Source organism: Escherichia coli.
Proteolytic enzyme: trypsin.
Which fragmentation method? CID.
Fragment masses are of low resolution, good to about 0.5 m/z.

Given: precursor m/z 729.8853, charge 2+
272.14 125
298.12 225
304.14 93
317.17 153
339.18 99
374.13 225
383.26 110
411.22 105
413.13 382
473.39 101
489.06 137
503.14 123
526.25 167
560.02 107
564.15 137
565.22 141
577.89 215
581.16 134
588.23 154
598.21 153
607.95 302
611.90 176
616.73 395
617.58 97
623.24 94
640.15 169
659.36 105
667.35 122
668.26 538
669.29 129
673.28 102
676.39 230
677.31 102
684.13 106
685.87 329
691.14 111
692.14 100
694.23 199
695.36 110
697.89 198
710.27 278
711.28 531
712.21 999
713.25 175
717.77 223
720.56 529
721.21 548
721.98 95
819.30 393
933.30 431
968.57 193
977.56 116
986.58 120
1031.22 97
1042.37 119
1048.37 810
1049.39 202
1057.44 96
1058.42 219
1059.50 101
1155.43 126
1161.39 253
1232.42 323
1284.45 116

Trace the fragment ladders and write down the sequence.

The 2+ precursor ion, m/z 729.8853, has neutral mass 1457.756 Da.

The y-ion series, read from the C-terminus, with a start of 19.018 (water plus a proton):
y2 304.14: +285.12 = a gap consistent with E + R, or V + W
y4 564.15: +260.01 = a gap consistent with E + M, or F + L/I, or L/I + M(+15.99), or P + Y
y(n) 819.30: +255.15 = a gap consistent with R + V
y(n) 933.30: +114.00 = N
y(n) 1048.37: +115.07 = D
y(n) 1161.39: +113.02 = L/I
y(n) 1232.42: +71.03 = A
Taking the last y ion from MH+ leaves 226.34 = a gap consistent with E + P, or L/I + L/I

b fragments, read from the N-terminus, starting with one proton (1.007):
b(n) 298.12: +297.11 = a gap consistent with C(+57.02) + H
b(n) 411.22: +113.10 = L/I
b(n) 526.25: +115.03 = D
b(n) 640.15: +113.90 = N
b(n) 1042.37: +402.22 = a stretch that the mass alone does not identify
b(n) 1155.43: +113.06 = L/I
b(n) 1284.45: +129.02 = E
Step from the last b ion to MH+ less water: 156.30 = R

Between the cleavages of b 1042.37 and y 564.15, by the precursor mass: 146.75 = a mass that would fit F, or M(+15.99)

What the steps support is [gap 226.34]ALDN[gap 255.15][gap 146.75]LER; they leave the rest open. Mass does not tell L from I, so L stands for either.

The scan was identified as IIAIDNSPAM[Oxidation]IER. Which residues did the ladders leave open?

Gap 226.34 -> II (226.168)
Gap 255.15 -> SPA (255.122)
Gap 146.75 -> M[Oxidation] (147.035)
Whole peptide: calculated 1457.755 Da, measured 1457.756.

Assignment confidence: 0.99
Fragment matches:
* 1048.37 = y9
* 721.21 = precursor-H2O 2+
* 933.30 = y8
* 616.73 = y11 2+
* 819.30 = y7
* 1232.42 = y11
* 710.27 = b7-NH3
* 1161.39 = y10
* 298.12 = b3
* 1049.39 = y9 13C
* 640.15 = b6
* 526.25 = b5
* 564.15 = y4
* 581.16 = y10 2+
* 1155.43 = b11
* 1042.37 = b10
* 1284.45 = b12
* 383.26 = a4
* 411.22 = b4
* 673.28 = y12 2+
* 623.24 = b6-NH3
* 304.14 = y2